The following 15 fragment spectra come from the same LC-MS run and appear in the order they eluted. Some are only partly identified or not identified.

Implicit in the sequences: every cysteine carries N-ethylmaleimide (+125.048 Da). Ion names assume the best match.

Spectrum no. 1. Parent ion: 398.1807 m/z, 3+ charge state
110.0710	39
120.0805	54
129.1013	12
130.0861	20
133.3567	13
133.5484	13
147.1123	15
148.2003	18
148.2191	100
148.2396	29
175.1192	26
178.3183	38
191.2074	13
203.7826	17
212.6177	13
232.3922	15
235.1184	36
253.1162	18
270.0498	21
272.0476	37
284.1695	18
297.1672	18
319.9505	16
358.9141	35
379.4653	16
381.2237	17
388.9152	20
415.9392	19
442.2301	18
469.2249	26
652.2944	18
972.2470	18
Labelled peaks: none
Candidate peptides: unassigned

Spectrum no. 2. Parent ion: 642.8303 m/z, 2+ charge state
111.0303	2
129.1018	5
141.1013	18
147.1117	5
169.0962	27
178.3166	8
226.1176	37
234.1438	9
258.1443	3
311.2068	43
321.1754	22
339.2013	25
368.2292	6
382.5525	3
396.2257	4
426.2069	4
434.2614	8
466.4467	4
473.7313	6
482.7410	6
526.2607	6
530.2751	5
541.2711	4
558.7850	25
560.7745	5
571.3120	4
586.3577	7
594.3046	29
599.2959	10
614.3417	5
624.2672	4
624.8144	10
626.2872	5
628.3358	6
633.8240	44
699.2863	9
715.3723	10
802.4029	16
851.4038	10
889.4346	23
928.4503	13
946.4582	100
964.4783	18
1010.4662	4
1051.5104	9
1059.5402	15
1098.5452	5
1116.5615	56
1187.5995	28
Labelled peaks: 147.1117 = y1; 234.1438 = y2; 321.1754 = y3; 434.2614 = y4; 571.3120 = y5; 628.3358 = y6; 715.3723 = y7; 802.4029 = y8; 889.4346 = y9; 946.4582 = y10; 473.7313 = y10 2+; 1059.5402 = y11; 530.2751 = y11 2+; 1116.5615 = y12; 558.7850 = y12 2+; 1187.5995 = y13; 594.3046 = y13 2+; 169.0962 = b2; 226.1176 = b3; 339.2013 = b4; 396.2257 = b5; 851.4038 = b10; 426.2069 = b10 2+; 964.4783 = b11; 482.7410 = b11 2+; 1051.5104 = b12; 526.2607 = b12 2+; 129.1018 = y1-H2O; 928.4503 = y10-H2O; 1098.5452 = y12-H2O; 560.7745 = b13-H2O 2+; 141.1013 = a2; 311.2068 = a4; 368.2292 = a5; 633.8240 = parent-H2O 2+; 258.1443 = int(LGS)
Candidate peptides:
1. PAGLGSSSGHLSSK	probable
Modifications: none; Calculated monoisotopic mass: 1283.6470 Da; Mass error: -0.7 ppm; Bonds covered: 13 of 13

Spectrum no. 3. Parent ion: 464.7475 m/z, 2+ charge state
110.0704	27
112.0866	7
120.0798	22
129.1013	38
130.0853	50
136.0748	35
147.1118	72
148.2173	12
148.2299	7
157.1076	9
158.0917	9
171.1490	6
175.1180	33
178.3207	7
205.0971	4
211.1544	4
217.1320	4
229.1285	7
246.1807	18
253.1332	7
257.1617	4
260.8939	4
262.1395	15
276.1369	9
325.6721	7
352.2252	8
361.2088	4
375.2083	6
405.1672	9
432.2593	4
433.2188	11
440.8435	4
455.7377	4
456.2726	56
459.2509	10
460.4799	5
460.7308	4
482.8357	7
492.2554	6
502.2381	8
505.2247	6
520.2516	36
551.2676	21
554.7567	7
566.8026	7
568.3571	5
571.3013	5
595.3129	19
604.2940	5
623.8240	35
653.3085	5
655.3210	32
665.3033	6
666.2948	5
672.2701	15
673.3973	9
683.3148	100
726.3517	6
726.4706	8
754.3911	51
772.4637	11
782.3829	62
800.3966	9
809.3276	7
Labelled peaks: 147.1118 = y1; 246.1807 = y2; 433.2188 = b3; 520.2516 = b4; 683.3148 = b5; 782.3829 = b6; 129.1013 = y1-H2O; 130.0853 = y1-NH3; 502.2381 = b4-H2O; 665.3033 = b5-H2O; 492.2554 = a4; 655.3210 = a5; 754.3911 = a6; 455.7377 = parent-H2O 2+; 112.0866 = Imm-R-NH3; 120.0798 = Imm-F; 136.0748 = Imm-Y
Candidate peptides:
1. RFESYVK	outside chance

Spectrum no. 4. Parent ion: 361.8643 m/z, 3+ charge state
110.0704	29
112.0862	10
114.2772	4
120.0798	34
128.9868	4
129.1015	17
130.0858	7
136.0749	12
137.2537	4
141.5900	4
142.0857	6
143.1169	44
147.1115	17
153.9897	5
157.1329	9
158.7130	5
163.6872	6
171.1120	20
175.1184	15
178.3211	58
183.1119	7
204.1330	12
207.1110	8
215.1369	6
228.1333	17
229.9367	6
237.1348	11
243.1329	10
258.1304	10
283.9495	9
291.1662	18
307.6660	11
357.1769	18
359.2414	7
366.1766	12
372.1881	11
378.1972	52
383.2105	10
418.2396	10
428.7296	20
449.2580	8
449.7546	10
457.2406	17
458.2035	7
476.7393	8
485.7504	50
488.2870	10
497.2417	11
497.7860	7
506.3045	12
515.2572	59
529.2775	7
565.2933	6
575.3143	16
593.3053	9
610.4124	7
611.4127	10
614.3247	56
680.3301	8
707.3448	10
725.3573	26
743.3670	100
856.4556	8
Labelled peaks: none
Candidate peptides: unidentified

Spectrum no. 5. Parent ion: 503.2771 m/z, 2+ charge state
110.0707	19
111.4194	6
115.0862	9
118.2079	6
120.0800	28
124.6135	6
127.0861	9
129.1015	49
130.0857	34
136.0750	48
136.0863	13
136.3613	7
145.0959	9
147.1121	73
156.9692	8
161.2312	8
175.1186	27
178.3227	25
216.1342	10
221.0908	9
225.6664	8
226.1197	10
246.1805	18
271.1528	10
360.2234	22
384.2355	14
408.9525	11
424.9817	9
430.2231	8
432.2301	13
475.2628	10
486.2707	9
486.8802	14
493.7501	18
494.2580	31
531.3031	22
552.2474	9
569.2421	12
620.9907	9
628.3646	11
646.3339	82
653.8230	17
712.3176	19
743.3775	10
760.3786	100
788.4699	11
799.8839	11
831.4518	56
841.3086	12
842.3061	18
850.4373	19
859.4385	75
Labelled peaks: 147.1121 = y1; 246.1805 = y2; 360.2234 = y3; 384.2355 = b4; 531.3031 = b5; 646.3339 = b6; 760.3786 = b7; 859.4385 = b8; 430.2231 = b8 2+; 129.1015 = y1-H2O; 130.0857 = y1-NH3; 120.0800 = Imm-F
Candidate peptides:
1. RAGVFDNVK	probable
Modifications: none; Calculated monoisotopic mass: 1004.5403 Da; Mass error: -0.7 ppm; Bonds covered: 5 of 8

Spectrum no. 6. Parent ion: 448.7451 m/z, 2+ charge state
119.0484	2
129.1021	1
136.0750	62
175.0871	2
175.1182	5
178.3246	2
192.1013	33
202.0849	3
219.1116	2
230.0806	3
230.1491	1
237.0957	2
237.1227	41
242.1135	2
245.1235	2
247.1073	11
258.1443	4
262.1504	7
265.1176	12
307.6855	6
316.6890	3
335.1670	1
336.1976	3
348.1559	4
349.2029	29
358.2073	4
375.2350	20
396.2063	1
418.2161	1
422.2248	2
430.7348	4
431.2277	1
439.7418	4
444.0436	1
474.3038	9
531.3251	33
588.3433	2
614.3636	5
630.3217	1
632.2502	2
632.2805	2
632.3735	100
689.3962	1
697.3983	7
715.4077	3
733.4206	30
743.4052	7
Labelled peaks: 175.1182 = y1; 262.1504 = y2; 375.2350 = y3; 474.3038 = y4; 531.3251 = y5; 632.3735 = y6; 316.6890 = y6 2+; 733.4206 = y7; 265.1176 = b2; 245.1235 = y2-NH3; 358.2073 = y3-NH3; 614.3636 = y6-H2O; 307.6855 = y6-H2O 2+; 715.4077 = y7-H2O; 247.1073 = b2-H2O; 348.1559 = b3-H2O; 237.1227 = a2; 439.7418 = parent-H2O 2+; 258.1443 = int(TGV); 136.0750 = Imm-Y
Candidate peptides:
1. YTTGVISR	secure
Modifications: none; Calculated monoisotopic mass: 895.4763 Da; Mass error: -0.8 ppm; Bonds covered: 7 of 7

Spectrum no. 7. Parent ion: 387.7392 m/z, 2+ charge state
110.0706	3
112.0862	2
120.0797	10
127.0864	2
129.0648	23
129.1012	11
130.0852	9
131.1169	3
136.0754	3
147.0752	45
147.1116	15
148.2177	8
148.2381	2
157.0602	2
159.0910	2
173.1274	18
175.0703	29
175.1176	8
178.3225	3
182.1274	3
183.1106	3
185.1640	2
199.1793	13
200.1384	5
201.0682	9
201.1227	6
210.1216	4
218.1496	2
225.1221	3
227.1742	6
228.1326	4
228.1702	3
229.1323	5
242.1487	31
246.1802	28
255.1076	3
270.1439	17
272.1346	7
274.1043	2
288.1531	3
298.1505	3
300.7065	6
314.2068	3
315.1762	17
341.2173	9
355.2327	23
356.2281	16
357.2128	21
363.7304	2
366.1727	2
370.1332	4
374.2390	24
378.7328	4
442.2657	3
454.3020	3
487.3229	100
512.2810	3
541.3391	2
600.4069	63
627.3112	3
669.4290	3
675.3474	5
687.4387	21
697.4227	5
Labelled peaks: 147.1116 = y1; 246.1802 = y2; 374.2390 = y3; 487.3229 = y4; 600.4069 = y5; 300.7065 = y5 2+; 687.4387 = y6; 175.0703 = b2; 288.1531 = b3; 129.1012 = y1-H2O; 130.0852 = y1-NH3; 228.1702 = y2-H2O; 356.2281 = y3-H2O; 357.2128 = y3-NH3; 669.4290 = y6-H2O; 157.0602 = b2-H2O; 270.1439 = b3-H2O; 147.0752 = a2; 378.7328 = parent-H2O 2+; 173.1274 = int(SI-CO); 183.1106 = int(SI-H2O); 199.1793 = int(II-CO); 200.1384 = int(QV-CO); 201.1227 = int(SI); 227.1742 = int(II); 228.1326 = int(QV); 242.1487 = int(IQ); 314.2068 = int(SII); 341.2173 = int(IQV); 355.2327 = int(IIQ); 442.2657 = int(SIIQ); 454.3020 = int(IIQV)
Candidate peptides:
1. SSIIQVK	secure
Modifications: none; Calculated monoisotopic mass: 773.4647 Da; Mass error: -1.1 ppm; Bonds covered: 6 of 6

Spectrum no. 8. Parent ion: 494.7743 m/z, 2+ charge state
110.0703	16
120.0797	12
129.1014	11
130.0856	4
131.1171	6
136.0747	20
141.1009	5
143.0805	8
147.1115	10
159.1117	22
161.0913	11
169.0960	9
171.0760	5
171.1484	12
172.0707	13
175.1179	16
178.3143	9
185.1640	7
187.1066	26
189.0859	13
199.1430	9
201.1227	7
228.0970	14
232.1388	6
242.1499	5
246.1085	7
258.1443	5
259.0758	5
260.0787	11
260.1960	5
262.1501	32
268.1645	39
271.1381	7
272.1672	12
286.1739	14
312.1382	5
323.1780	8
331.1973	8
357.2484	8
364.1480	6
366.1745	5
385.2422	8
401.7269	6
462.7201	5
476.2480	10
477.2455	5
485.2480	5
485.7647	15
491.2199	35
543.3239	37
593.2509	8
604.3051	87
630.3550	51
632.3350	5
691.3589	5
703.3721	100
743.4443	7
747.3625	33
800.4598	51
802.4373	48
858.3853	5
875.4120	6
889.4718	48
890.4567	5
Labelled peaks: 175.1179 = y1; 262.1501 = y2; 543.3239 = y5; 272.1672 = y5 2+; 630.3550 = y6; 743.4443 = y7; 800.4598 = y8; 189.0859 = b2; 246.1085 = b3; 171.0760 = b2-H2O; 228.0970 = b3-H2O; 161.0913 = a2; 485.7647 = parent-H2O 2+; 258.1443 = int(GLS)
Candidate peptides:
1. STGLSPALSR	probable
Modifications: none; Calculated monoisotopic mass: 987.5349 Da; Mass error: -0.9 ppm; Bonds covered: 6 of 9

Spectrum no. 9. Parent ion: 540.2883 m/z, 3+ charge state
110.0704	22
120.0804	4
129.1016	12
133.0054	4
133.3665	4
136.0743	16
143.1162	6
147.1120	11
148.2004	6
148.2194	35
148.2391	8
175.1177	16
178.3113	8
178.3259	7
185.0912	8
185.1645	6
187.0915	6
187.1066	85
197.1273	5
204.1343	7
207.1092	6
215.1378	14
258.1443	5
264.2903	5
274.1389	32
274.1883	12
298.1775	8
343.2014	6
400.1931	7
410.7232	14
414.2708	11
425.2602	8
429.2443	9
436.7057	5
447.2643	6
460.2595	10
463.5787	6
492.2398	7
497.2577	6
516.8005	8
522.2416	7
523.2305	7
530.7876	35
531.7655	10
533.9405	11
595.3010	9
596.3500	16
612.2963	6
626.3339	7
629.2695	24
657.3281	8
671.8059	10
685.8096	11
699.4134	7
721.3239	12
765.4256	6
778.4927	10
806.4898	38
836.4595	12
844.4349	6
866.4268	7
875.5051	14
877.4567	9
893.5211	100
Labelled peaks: none
Candidate peptides: unassigned

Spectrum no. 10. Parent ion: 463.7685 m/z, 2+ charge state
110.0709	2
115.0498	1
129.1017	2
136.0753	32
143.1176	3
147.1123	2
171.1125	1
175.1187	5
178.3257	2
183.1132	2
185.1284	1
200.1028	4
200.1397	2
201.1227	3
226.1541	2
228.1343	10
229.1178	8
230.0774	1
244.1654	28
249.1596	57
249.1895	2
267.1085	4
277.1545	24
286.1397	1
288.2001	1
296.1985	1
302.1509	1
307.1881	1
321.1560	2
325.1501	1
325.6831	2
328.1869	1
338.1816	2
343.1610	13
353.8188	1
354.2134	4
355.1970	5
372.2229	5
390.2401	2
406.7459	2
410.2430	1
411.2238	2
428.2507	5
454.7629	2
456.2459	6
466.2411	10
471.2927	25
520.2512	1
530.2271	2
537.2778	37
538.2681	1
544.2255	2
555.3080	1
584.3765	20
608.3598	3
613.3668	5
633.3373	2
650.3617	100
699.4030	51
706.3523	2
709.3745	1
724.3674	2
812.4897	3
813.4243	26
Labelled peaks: 147.1123 = y1; 244.1654 = y2; 372.2229 = y3; 471.2927 = y4; 584.3765 = y5; 286.1397 = b3; 343.1610 = b4; 456.2459 = b5; 555.3080 = b6; 129.1017 = y1-H2O; 226.1541 = y2-H2O; 354.2134 = y3-H2O; 355.1970 = y3-NH3; 325.1501 = b4-H2O; 428.2507 = a5; 454.7629 = parent-H2O 2+
Candidate peptides:
1. VDAGIVQPK	probable
Modifications: none; Calculated monoisotopic mass: 925.5233 Da; Mass error: -0.9 ppm; Bonds covered: 6 of 8

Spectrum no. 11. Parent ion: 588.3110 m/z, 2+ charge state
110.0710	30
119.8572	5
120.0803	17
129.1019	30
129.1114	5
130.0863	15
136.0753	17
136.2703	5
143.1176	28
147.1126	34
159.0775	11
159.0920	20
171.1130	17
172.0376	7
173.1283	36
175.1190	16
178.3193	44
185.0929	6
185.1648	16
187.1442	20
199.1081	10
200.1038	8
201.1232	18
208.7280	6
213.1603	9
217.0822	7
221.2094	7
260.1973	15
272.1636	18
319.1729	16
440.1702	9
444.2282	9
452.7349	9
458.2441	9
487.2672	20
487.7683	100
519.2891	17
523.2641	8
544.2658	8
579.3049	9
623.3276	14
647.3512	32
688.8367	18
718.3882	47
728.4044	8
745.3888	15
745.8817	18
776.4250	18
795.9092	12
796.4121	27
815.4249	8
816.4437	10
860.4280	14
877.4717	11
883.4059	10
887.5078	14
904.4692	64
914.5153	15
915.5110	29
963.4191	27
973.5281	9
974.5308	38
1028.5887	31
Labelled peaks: 175.1190 = y1; 319.1729 = y3; 519.2891 = y5; 647.3512 = y6; 718.3882 = y7; 904.4692 = y8; 452.7349 = y8 2+; 159.0775 = b2; 272.1636 = b3; 458.2441 = b4; 444.2282 = y8-NH3 2+; 579.3049 = parent-H2O 2+; 159.0920 = Imm-W
Candidate peptides:
1. SAIWAQSLGSR	probable
Modifications: none; Calculated monoisotopic mass: 1174.6095 Da; Mass error: -1.7 ppm; Bonds covered: 7 of 10

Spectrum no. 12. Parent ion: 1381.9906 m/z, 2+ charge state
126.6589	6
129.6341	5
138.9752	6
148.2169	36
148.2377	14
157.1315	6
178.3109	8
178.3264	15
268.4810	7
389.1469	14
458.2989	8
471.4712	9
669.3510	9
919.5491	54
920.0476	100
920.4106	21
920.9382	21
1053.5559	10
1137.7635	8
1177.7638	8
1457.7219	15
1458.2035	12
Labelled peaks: none
Candidate peptides: unknown

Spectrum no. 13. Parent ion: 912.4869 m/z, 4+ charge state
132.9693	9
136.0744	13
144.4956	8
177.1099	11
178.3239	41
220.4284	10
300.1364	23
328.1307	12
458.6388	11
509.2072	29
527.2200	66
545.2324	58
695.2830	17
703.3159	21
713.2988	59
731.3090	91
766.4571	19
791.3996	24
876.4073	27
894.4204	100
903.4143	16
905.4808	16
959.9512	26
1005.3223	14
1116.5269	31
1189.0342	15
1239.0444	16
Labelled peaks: none
Candidate peptides: unassigned

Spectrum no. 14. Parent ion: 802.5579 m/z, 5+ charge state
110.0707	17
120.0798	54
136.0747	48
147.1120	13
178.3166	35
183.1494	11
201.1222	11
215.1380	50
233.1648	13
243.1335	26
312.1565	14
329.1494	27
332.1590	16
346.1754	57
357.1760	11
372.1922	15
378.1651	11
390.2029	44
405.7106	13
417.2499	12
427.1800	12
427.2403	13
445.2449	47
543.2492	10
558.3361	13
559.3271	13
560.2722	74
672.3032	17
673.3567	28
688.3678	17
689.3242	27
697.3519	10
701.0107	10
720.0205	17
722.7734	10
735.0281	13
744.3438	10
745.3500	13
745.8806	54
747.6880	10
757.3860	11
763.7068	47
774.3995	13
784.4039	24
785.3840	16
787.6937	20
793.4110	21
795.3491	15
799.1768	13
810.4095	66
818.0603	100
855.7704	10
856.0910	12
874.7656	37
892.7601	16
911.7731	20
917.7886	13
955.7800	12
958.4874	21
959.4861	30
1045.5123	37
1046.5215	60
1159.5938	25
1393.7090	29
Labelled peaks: none
Candidate peptides: no confident match

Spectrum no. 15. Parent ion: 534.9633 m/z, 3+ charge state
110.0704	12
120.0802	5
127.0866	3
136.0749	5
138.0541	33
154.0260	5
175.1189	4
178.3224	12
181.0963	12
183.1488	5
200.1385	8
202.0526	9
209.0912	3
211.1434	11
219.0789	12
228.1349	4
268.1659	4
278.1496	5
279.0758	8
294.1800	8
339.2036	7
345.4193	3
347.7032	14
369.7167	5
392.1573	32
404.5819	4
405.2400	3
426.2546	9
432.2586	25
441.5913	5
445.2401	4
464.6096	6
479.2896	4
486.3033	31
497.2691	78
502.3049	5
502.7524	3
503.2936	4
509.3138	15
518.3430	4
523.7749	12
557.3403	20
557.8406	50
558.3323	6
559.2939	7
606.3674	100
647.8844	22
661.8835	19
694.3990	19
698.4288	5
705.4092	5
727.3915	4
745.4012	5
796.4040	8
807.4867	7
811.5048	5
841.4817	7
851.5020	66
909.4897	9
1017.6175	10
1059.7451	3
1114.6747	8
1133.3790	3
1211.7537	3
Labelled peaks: none
Candidate peptides: no confident match

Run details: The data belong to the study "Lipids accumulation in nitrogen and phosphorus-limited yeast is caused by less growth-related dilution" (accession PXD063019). Species listed for the study: Yarrowia lipolytica and Rhodotorula toruloides. The digest was prepared with trypsin. Which fragmentation method? HCD.